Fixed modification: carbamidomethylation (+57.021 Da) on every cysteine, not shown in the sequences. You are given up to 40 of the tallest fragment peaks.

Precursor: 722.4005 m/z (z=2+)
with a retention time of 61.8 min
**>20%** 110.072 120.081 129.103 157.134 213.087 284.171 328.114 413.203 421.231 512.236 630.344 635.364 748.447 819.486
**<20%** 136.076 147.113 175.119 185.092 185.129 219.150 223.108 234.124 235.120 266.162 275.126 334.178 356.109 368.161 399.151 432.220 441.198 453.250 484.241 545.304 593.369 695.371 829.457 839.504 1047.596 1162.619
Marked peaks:
147.11 y1+ +K
284.17 y2+ +H
421.23 y3+ +H
635.36 y5+ +TL
748.45 y6+ +I
819.49 y7+ +A
1047.60 y9+ +DI
1162.62 y10+ +D
630.34 y11++ +P
185.13 b2+ +IA
512.24 b5+ +PDD
129.10 y1-H2O+
266.16 y2-H2O+
157.13 a2+
484.24 a5+
185.09 internal PD-CO
213.09 internal PD
275.13 internal HH
328.11 internal PDD
399.15 internal APDD
441.20 internal PDDI
110.07 immonium H
Peptide call: IAPDDIAITLHHK (high)
PTMs: none | Calculated mass: 1442.7882 Da | Bonds covered: 10 of 12 | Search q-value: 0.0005 | Precursor neutral mass: 1442.786 Da | Cleavage: one end was not made by the enzyme | Order taken from the database: I1-A2, T9-L10

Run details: Protein cleavage by trypsin. Spectra from Q Exactive HF, fragmentation method HCD.